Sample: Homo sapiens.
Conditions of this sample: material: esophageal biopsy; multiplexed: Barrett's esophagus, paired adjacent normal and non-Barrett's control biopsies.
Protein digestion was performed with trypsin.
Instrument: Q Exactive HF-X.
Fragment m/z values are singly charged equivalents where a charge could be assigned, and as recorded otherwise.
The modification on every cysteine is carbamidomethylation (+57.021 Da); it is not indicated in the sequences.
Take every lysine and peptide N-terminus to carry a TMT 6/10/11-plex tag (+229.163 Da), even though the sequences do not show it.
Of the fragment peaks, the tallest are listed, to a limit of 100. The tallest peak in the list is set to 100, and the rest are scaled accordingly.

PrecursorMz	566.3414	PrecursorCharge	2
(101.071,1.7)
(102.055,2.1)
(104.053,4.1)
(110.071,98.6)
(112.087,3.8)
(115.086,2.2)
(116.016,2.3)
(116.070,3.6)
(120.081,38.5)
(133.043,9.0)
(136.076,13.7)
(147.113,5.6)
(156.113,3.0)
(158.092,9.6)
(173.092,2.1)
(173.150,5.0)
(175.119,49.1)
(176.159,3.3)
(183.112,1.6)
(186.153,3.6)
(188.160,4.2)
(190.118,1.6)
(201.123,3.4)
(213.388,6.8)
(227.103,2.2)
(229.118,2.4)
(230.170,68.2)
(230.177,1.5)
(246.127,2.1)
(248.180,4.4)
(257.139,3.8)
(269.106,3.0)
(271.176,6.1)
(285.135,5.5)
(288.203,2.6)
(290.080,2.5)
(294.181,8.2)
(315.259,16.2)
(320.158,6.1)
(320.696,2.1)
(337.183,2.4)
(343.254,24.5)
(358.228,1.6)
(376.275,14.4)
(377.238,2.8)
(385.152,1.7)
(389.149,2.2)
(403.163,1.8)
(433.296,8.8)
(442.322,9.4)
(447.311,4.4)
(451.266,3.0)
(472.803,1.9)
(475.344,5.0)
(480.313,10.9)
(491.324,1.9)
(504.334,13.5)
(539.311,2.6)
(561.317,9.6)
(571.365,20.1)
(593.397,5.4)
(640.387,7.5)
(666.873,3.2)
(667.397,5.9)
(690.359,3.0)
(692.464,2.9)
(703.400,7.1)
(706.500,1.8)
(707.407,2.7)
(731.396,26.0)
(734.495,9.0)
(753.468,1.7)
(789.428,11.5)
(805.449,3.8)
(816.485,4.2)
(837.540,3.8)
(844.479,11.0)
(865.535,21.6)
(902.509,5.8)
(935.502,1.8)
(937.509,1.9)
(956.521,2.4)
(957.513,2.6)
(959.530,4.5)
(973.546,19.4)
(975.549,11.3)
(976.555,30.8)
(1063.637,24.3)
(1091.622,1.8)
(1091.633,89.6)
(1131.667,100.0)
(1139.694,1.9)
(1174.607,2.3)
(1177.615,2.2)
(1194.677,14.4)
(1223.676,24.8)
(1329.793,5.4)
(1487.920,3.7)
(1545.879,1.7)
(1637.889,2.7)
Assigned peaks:
m/z 102.06: imm E
m/z 112.09: imm R-NH3
m/z 133.04: imm C(cam)
m/z 158.09: y1-NH3
m/z 175.12: y1
m/z 230.17: whole tag
m/z 271.18: y2-NH3
m/z 288.20: y2
m/z 315.26: a1
m/z 343.25: b1
m/z 442.32: b2
m/z 561.32: y4
m/z 571.37: b3
m/z 690.36: y5
m/z 703.40: a4
m/z 731.40: b4
m/z 789.43: y6
m/z 816.49: a5
m/z 844.48: b5
m/z 1131.67: prec
Leading candidate: LVECLLR
Assignment confidence: high, 95%
Calculated mass: 1130.6685 Da; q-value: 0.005; Species: Homo sapiens; Neutral mass: 1130.668 Da; Order not shown by the fragments: none